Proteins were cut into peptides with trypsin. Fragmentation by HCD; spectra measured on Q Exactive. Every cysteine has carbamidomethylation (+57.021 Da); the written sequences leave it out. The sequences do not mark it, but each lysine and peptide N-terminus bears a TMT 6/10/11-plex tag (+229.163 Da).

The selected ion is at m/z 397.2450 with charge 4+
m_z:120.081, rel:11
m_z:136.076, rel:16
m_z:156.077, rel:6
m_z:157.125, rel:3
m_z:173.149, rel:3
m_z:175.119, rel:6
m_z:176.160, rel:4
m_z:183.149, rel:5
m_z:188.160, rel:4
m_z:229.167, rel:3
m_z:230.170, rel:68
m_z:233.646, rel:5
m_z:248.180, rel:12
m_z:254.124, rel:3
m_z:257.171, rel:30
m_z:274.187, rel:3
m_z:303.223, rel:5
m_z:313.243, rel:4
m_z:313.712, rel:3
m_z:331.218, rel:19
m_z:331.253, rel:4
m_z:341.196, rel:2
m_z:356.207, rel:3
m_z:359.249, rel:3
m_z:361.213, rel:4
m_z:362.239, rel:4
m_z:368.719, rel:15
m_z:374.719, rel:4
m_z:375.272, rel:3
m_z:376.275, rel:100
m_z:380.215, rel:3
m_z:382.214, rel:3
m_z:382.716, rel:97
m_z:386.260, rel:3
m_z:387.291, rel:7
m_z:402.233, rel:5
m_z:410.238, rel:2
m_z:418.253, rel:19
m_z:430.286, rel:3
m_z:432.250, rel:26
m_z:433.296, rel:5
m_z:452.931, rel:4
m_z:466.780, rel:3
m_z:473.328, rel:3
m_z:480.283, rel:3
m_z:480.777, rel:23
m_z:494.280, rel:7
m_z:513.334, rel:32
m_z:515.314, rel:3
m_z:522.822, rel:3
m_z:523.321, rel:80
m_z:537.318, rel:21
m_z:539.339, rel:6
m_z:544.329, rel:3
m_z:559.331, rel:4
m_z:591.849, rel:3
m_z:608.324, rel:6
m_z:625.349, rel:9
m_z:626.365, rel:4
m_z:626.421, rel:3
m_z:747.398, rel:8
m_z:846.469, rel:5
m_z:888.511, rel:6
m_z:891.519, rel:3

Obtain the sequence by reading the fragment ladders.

Charge 4+ and m/z 397.2450 put the neutral mass of the precursor at 1584.951 Da.

y series, read from the C-terminus, beginning at water plus a proton (19.018):
y1 376.275: +357.257 = K(+229.16)
y2 513.334: +137.059 = H
y3 626.421: +113.087 = L/I
Gap between the last y ion and the whole peptide (MH+): 959.54 = a gap, not read here

Reading the b ions from the N-terminus, with a proton (1.007) as the start:
b1 331.218: +330.211 = T with the terminal +229.16
b2 494.280: +163.062 = Y
b3 608.324: +114.044 = N

b 608.324 plus y 626.421 differs from the neutral mass plus two protons by 352.22 = a gap, not read here

From these steps alone: TYN[352.22 Da]LHK. L stands for leucine or isoleucine, which have the same mass.

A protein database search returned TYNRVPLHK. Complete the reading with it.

RVP weighs 352.222, for the gap of 352.22.
Calculated mass 1584.951 Da; observed 1584.951 Da.

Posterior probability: 0.99
Assigned peaks: {"Imm-Y": 136.076, "cleaved tag": 230.170, "y(2)^2+": 257.171, "a(1)": 303.223, "y(3)^2+": 313.712, "b(1)": 331.218, "y(1)-NH3": 359.249, "y(4)^2+": 362.239, "y(1)": 376.275, "b(4)^2+": 382.716, "b(5)^2+": 432.250, "b(6)^2+": 480.777, "b(2)": 494.280, "y(2)": 513.334, "b(7)^2+": 537.318, "b(3)": 608.324, "y(3)": 626.421, "b(4)-NH3": 747.398, "b(5)-NH3": 846.469}